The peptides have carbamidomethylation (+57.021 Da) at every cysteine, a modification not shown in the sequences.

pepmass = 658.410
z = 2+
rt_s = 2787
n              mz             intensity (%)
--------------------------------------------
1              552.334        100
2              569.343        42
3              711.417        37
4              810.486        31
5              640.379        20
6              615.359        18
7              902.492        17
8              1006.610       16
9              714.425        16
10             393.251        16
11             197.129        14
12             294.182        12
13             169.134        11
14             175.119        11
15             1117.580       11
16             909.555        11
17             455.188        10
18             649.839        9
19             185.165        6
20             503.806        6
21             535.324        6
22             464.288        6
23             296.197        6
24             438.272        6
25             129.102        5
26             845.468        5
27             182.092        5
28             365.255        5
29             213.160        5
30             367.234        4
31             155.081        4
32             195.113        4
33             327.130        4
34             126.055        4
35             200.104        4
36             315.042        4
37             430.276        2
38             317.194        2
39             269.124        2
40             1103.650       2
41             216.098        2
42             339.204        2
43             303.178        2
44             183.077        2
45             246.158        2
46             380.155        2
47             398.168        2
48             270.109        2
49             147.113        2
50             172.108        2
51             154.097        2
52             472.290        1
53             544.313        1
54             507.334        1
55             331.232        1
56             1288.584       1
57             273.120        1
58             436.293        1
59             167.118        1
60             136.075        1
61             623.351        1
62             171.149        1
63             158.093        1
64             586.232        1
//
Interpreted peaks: y1 = 175.12, y4 = 472.29, y5 = 569.34, y6 = 640.38, y7 = 711.42, y8 = 810.49, y9 = 909.56, y10 = 1006.61, y10++ = 503.81, y11 = 1103.65, y11++ = 552.33, b2 = 213.16, y1-NH3 = 158.09, y6-NH3 = 623.35, a2 = 185.17, int(PP-CO) = 167.12, int(PV-CO) = 169.13, int(PP) = 195.11, int(PV) = 197.13, int(PPV) = 294.18, int(PVV) = 296.20, int(VAAP) = 339.20, int(PVVA) = 367.23, int(PPVV) = 393.25, int(PVVAA) = 438.27, int(PPVVA) = 464.29, int(PPVVAA) = 535.32
Possible identities:
* VIPPVVAAPPSLR | 0.99
Mods: none
Elemental formula: C62H106N16O15
Monoisotopic mass: 1314.8024 Da
Residues the ladder does not order: V1-I2, P10-L12

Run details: The biological source of the sample is Homo sapiens. Frag. method: HCD.